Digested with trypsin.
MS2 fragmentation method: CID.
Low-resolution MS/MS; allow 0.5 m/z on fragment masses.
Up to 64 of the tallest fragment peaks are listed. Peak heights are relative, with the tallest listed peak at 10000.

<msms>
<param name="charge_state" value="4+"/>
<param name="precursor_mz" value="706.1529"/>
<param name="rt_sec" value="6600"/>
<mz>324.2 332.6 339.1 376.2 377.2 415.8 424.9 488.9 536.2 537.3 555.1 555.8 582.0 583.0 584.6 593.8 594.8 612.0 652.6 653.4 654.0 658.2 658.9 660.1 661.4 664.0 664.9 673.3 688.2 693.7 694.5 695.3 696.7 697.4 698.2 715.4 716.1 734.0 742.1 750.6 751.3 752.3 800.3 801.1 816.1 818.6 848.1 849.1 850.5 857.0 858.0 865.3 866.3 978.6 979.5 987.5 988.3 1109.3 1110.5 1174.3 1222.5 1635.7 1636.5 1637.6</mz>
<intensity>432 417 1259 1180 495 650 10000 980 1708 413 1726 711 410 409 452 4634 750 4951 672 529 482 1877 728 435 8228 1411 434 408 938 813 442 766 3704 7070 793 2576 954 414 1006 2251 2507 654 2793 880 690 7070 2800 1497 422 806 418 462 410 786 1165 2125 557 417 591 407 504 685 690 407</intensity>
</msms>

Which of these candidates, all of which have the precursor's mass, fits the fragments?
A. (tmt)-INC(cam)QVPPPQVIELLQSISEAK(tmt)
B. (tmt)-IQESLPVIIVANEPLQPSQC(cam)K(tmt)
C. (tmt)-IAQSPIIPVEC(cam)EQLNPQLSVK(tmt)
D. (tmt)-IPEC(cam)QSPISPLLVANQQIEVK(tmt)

B, sequence (tmt)-IQESLPVIIVANEPLQPSQC(cam)K(tmt). Matched ions (b and y): 2 for A, 17 for B, 1 for C and 3 for D.

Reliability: 0.99
Annotation: 376.2 (y1); 536.2 (y2); 332.6 (y3^2+); 751.3 (y4); 424.9 (y5^2+); 488.9 (y6^2+); 593.8 (y8^2+); 658.2 (y9^2+); 715.4 (y10^2+); 750.6 (y11^2+); 857.0 (y13^2+); 555.1 (b8^2+); 1222.5 (b9); 612.0 (b9^2+); 661.4 (b10^2+); 697.4 (b11^2+); 818.6 (b13^2+); 987.5 (b16^2+); 979.5 (b7-NH3); 742.1 (y11-H2O^2+ or y11-NH3^2+); 800.3 (b5 or y12^2+); 537.3 (y2 isotope); 752.3 (y4 isotope)